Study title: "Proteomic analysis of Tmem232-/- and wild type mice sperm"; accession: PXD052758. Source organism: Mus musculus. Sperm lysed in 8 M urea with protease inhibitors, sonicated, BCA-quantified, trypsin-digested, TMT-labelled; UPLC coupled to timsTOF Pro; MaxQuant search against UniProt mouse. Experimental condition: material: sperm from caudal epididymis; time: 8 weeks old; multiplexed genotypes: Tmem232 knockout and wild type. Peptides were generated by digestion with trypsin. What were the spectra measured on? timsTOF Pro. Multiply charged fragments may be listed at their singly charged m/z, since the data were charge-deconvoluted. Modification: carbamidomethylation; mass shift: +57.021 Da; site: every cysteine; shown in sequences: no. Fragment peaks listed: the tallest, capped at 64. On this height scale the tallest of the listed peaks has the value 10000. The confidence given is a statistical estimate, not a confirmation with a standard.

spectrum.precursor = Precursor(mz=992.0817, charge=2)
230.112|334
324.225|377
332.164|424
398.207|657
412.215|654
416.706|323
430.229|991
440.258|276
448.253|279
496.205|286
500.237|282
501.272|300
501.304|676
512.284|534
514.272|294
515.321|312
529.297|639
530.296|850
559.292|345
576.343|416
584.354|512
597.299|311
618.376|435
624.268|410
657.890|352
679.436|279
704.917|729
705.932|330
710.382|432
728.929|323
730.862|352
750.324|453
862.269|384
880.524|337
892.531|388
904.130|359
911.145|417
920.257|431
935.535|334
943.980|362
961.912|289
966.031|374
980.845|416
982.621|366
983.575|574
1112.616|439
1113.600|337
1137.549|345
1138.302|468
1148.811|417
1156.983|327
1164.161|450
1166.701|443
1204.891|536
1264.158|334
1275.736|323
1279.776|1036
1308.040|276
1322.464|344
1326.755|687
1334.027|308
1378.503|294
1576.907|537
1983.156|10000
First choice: LSTQVKPLIWIESVIEK (90%)
PTMs: none; Elemental formula: C93H155N21O26; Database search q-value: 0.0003; Order not shown by the fragments: S2-Q4, P7-W10, S13-K17
Fragment ions: b4-H2O (412.215), b4 (430.229), a5 (501.304), b5 (529.297), b12^2+ (704.917), y16^2+ (935.535), precursor-NH3^2+ (983.575), b10 (1166.701), b11 (1279.776), y11 (1326.755), b14-H2O (1576.907), precursor (1983.156)